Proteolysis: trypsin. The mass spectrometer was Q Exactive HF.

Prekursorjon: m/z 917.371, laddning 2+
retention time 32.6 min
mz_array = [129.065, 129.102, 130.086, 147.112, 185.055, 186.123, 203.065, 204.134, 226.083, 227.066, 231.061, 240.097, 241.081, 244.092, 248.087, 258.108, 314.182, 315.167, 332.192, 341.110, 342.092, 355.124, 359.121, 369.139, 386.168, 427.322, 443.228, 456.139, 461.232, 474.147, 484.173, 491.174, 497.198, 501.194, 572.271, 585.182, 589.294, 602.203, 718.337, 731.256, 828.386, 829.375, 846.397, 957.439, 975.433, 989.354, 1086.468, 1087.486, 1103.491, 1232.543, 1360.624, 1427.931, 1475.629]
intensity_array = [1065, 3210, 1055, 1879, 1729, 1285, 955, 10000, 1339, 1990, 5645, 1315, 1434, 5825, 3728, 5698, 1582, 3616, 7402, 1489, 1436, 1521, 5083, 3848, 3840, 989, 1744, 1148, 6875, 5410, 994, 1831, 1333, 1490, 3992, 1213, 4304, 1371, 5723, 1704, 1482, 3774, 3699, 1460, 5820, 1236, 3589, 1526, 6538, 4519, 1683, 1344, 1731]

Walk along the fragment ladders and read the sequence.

At charge 2+, a precursor m/z of 917.371 gives a neutral mass of 1832.727 Da.

The y ladder begins at 19.018 (water plus a proton) and is read from the C-terminus:
y1 147.112: +128.094 = K
y2 204.134: +57.022 = G
y3 332.192: +128.058 = Q
y4 461.232: +129.040 = E
y5 589.294: +128.062 = Q
y6 718.337: +129.043 = E
y7 846.397: +128.060 = Q
y8 975.433: +129.036 = E
y9 1103.491: +128.058 = Q
y10 1232.543: +129.052 = E
y12 1475.629: +243.086 = a mass that would fit D + Q, or E + N, or G + W
What is left from the last y ion to MH+: 358.11 = a gap, not read here

b series (read from the N-terminus; start 1.007, a proton):
b2 231.061: +230.054 = tentatively D + D
b3 359.121: +128.060 = Q
b4 474.147: +115.026 = D
b5 602.203: +128.056 = Q
b6 731.256: +129.053 = E

These steps get as far as <230.054>QDQEQEQEQEQGK, leaving the gaps open.

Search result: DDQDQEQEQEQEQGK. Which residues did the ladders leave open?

- DD: calculated 230.054, observed 230.054
The whole peptide comes to 1832.730 Da, against 1832.727 measured.

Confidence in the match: 0.99
Peak labels: {"y1-H2O": 129.102, "y1-NH3": 130.086, "y1": 147.112, "y2-H2O": 186.123, "a2": 203.065, "y2": 204.134, "b2": 231.061, "int(QE-H2O)": 240.097, "int(DQ)": 244.092, "int(QE)": 258.108, "y3-H2O": 314.182, "y3-NH3": 315.167, "y3": 332.192, "b3-H2O": 341.110, "b3-NH3": 342.092, "b3": 359.121, "int(QEQ)": 386.168, "y4-H2O": 443.228, "b4-H2O": 456.139, "y4": 461.232, "b4": 474.147, "int(QDQE)": 501.194, "y5-NH3": 572.271, "b5-NH3": 585.182, "y5": 589.294, "b5": 602.203, "y6": 718.337, "b6": 731.256, "y7-H2O": 828.386, "y7-NH3": 829.375, "y7": 846.397, "y8-H2O": 957.439, "y8": 975.433, "y9-NH3": 1086.468, "y9": 1103.491, "y10": 1232.543, "y11": 1360.624, "y12": 1475.629}